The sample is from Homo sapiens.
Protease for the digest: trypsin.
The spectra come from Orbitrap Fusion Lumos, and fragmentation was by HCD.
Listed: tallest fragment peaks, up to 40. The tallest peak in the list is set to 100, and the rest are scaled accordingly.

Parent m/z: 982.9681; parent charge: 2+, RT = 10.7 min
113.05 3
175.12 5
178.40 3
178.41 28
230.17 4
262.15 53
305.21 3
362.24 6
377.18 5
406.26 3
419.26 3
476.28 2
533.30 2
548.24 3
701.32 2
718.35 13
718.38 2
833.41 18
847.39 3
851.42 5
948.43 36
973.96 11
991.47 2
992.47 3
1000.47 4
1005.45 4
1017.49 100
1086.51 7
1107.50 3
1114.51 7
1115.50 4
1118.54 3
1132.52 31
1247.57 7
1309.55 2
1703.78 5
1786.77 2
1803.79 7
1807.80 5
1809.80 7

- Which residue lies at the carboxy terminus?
  R (arginine).

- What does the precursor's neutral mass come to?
  1963.922 Da, i.e. (m/z − 1.00728) × 2.

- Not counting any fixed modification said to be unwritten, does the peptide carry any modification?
  Yes. Reportable: a TMTpro tag on the N-terminus and deamidation on N8.

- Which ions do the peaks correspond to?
  175.12 y1; 262.15 y2; 377.18 y3; 548.24 y5; 718.35 y7; 847.39 y8; 1017.49 y10; 1132.52 y11; 362.24 b1; 419.26 b2; 476.28 b3; 533.30 b4; 718.38 b6; 833.41 b7; 948.43 b8; 1005.45 b9; 1118.54 b10; 1247.57 b11; 1703.78 b16; 701.32 y7-NH3; 1000.47 y10-NH3; 1114.51 y11-H2O; 1115.50 y11-NH3; 973.96 prec-H2O 2+; 305.21 intact tag

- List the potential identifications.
  [TMTpro]-GGGGGQDN[Deamidated]GLEGLGNDSR
Posterior probability: 0.99

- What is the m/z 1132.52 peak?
  m/z 1132.52, ion y11, the last 11 residues (NGLEGLGNDSR), charge 1+.